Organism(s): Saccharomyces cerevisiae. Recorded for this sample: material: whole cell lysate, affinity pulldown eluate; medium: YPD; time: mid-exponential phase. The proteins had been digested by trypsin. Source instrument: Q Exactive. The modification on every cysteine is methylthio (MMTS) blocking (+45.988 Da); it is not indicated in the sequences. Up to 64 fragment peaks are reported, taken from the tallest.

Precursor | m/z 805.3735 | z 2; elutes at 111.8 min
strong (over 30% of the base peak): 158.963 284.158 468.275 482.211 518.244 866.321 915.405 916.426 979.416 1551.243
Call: TSITDILNM(+15.99)DDEAR
Certainty: toss-up, 60%
Peak assignments:
284.16,b3-H2O
518.24,b5
866.32,y7
979.42,y8